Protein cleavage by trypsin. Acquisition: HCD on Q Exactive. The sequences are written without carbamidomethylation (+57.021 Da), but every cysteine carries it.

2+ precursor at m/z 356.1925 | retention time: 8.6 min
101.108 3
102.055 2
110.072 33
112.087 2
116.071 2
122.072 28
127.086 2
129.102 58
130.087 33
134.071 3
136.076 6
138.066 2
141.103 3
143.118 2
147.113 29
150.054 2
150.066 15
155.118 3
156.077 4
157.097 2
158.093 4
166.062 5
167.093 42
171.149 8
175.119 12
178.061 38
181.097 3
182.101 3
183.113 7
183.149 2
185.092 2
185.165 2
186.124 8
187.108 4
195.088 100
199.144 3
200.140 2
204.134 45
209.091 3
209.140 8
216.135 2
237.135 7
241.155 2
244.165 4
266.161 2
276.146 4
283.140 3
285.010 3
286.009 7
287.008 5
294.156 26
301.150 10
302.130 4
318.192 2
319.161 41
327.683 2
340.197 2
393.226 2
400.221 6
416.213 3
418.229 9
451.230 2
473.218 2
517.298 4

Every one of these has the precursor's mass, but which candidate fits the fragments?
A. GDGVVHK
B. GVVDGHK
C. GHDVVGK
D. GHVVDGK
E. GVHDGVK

Select D (GHVVDGK).

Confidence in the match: confident, 99%
Fragment assignments:
101.108,immonium K
110.072,immonium H
129.102,y(1)-H2O
130.087,y(1)-NH3
147.113,y(1)
167.093,a(2)
171.149,internal-VV-CO
186.124,y(2)-H2O
187.108,y(2)-NH3
195.088,b(2)
199.144,internal-VV
204.134,y(2)
209.140,internal-HV-CO
237.135,internal-HV
266.161,a(3)
276.146,b(3)-H2O
283.140,b(6)++
294.156,b(3)
301.150,y(3)-H2O
319.161,y(3)
327.683,y(6)++
393.226,b(4)
400.221,y(4)-H2O
418.229,y(4)
451.230,internal-HVVD
517.298,y(5)